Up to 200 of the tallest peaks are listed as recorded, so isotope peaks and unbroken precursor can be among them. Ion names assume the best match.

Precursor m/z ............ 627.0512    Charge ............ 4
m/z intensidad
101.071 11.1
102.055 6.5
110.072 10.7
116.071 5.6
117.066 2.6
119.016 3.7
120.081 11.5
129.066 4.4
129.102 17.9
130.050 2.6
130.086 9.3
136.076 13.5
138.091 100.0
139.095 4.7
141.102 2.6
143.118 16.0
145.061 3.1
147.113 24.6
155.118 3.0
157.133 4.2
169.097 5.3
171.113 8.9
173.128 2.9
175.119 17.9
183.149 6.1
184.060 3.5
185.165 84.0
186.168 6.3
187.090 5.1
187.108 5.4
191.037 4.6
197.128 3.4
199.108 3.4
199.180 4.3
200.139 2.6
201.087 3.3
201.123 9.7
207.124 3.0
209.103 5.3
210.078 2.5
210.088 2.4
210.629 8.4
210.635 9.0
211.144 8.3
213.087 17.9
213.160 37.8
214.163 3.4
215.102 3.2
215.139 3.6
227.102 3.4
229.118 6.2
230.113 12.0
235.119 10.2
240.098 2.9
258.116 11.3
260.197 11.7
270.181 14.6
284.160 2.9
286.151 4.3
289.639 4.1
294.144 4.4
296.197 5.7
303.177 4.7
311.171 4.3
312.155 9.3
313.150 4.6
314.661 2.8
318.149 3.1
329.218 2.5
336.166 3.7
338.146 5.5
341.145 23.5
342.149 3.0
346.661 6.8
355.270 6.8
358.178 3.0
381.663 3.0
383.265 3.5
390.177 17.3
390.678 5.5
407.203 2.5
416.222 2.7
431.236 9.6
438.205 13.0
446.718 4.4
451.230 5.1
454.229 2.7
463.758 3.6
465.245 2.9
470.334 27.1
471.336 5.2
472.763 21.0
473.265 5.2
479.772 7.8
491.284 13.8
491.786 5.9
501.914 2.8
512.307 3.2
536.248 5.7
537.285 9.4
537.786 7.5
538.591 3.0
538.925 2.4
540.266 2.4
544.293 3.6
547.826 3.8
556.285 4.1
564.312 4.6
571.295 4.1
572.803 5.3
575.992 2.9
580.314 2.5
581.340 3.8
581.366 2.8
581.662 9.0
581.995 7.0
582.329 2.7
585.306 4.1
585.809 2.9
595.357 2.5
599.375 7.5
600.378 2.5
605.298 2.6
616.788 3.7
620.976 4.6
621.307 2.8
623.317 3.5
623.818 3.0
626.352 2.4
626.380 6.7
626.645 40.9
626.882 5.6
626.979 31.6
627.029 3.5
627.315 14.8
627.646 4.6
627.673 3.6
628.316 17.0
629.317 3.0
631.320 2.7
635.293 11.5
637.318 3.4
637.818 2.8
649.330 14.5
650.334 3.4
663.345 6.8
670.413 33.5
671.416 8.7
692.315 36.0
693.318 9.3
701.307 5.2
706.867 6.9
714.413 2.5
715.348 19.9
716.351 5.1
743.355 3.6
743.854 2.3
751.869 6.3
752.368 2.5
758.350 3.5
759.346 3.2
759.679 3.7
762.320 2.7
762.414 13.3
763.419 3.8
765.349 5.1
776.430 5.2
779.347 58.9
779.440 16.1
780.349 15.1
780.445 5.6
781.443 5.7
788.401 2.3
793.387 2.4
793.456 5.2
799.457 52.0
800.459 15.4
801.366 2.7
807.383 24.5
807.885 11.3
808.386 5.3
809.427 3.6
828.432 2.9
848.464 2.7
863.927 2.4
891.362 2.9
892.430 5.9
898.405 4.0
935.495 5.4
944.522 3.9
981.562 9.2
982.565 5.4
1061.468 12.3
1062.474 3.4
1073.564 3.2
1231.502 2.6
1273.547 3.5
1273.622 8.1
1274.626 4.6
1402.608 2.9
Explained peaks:
175.119: y1 +R
303.177: y2 +Q
431.236: y3 +Q
289.639: y4++ +M[Oxidation]
635.293: y5 +G
318.149: y5++
692.315: y6 +G
346.661: y6++
779.347: y7 +S
390.177: y7++
892.430: y8 +L
446.718: y8++
616.788: y11++ +PDQ
213.160: b2 +LV
270.181: b3 +G
383.265: b4 +L
512.307: b5 +E
1273.622: b11
637.318: b11++
743.355: b13++ +PD
807.383: b14++ +Q
863.927: b15++ +L
286.151: y2-NH3
571.295: y5-CH4SO
628.316: y6-CH4SO
314.661: y6-CH4SO++
338.146: y6-NH3++
715.348: y7-CH4SO
762.320: y7-NH3
358.178: y7-CH4SO++
381.663: y7-NH3++
828.432: y8-CH4SO
438.205: y8-NH3++
185.165: a2
355.270: a4
341.145: internal PDQ
454.229: internal PDQL
101.071: imm Q
102.055: imm E
110.072: imm H
120.081: imm F
136.076: imm Y
186.168: a2 13C
214.163: b2 13C
342.149: internal PDQ 13C
390.678: y7++ 13C
629.317: y6-CH4SO 13C
637.818: b11++ 13C
693.318: y6 13C
716.351: y7-CH4SO 13C
743.854: b13++ 13C
780.349: y7 13C
807.885: b14++ 13C
808.386: b14++ 13C2
1274.626: b11 13C
Possible peptides:
1. LVGLEGFEHQYPDQLSGGM[Oxidation]QQR (0.99)
Modified residues: oxidation on M19
Elemental formula: C108H165N31O36S
Calculated monoisotopic mass: 2504.1754 Da
Precursor mass error: +0.1 ppm
Share of listed intensity explained: 36%
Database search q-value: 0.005
Species: Bacillus subtilis
Observed mass: 2504.176 Da
Order not shown by the fragments: L1-V2, G6-Y11, P12-D13

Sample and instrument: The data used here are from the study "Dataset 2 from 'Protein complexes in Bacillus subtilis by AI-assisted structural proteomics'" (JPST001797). Organism: Bacillus subtilis subsp. subtilis str. 168. Conditions of this sample: strain: 168; material: cell debris (insoluble fraction); treatment: in-cell crosslinking with DSSO; fraction: SCX 6, SEC 8. The digesting enzyme was trypsin. Data acquired on Q Exactive HF.